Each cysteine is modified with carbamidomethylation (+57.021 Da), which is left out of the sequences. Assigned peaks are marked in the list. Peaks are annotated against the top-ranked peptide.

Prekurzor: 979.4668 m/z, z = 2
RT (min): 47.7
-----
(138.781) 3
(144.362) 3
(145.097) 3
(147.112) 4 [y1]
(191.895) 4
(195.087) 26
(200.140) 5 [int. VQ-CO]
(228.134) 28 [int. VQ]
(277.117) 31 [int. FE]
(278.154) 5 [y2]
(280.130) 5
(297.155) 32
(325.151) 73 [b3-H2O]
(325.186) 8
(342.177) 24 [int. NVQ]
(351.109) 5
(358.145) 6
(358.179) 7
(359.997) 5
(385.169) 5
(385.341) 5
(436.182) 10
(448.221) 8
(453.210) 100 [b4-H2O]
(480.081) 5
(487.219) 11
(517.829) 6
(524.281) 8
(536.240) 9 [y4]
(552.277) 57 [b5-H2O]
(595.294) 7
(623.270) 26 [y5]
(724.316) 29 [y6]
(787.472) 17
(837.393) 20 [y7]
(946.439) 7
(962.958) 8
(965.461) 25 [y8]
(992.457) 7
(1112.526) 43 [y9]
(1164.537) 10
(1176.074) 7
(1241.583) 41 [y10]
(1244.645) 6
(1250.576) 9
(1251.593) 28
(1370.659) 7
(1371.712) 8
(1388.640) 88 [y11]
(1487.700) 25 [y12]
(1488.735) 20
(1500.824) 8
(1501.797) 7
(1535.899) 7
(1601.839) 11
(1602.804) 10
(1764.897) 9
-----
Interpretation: Q(deam)NVQVFEFQLTSEEMK (confidence 0.45); else QNVQ(deam)VFEFQLTSEEMK (confidence 0.30); else QNVQVFEFQLTSEEMK via the M+1 peak (confidence 0.20)
Precursor neutral mass: 1956.919 Da

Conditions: organism=Homo sapiens. Experimental condition: run type: fraction series; strain: MHCC97H; material: cells; health: hepatocellular carcinoma; method: Q Exactive, data-dependent LC-MS/MS; fraction: fraction 6. The data were collected using HCD fragmentation.